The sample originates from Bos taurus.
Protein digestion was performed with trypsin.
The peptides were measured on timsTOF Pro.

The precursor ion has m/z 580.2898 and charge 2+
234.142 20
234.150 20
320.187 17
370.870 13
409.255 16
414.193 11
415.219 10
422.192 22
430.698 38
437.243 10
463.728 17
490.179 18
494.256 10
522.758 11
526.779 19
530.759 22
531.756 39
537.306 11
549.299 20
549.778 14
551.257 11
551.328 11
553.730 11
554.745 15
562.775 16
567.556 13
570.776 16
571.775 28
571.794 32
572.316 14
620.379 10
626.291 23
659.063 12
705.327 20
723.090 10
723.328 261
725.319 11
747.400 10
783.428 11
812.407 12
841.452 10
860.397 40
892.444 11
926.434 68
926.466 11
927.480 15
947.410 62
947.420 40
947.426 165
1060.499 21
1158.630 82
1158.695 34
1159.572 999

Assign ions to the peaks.
y2	234.142
y6	723.328
y7	860.397
y7++	430.698
y8	947.420
y9	1060.499
y9++	530.759
b4	437.243
b8	926.434
b8++	463.728
y6-H2O	705.327
y7-NH3++	422.192
a4	409.255
p-NH3++	571.775
p	1159.572

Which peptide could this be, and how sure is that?
- VISHPNYDSK	almost certain, 99%

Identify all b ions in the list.
b4 and b8.

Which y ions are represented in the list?
y2, y6, y7, y8 and y9.

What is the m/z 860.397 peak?
The peak at m/z 860.397 comes from y7, that is, the last 7 residues (HPNYDSK), charge 1+.